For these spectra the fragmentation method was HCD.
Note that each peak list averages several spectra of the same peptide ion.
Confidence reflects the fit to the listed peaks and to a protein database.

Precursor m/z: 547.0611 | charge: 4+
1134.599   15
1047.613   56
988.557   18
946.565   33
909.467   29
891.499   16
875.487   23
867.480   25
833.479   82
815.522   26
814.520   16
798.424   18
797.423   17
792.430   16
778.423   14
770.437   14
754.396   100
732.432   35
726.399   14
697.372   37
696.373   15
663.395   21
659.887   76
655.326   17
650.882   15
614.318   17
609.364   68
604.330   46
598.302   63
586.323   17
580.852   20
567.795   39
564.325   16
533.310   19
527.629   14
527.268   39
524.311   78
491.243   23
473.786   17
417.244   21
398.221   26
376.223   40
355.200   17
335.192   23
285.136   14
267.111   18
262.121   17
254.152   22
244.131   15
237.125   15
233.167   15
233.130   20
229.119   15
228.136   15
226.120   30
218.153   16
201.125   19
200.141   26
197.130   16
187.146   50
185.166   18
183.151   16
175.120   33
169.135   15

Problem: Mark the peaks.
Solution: y2-H2O at 200.141, y2-NH3 at 201.125, y2 at 218.153, AVG internal at 228.136, LD internal at 229.119, a2 at 233.167, y5-H2O++ at 237.125, HE internal at 267.111, FH internal at 285.136, y4 at 376.223, b3 at 398.221, y8++ at 417.244, y9++ at 473.786, y10++ at 524.311, b4 at 527.268, y11++ at 580.852, y6-H2O at 586.323, b5 at 598.302, y6 at 604.330, y12++ at 609.364, y13-H2O++ at 650.882, y13++ at 659.887, b6 at 697.372, a7 at 726.399, y7 at 732.432, b7 at 754.396, y8 at 833.479, b8 at 867.480, y9 at 946.565, y10 at 1047.613

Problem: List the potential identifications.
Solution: LFHEAVGLTGITLTKLDGTAK
Reliability: 99%
Other contenders: none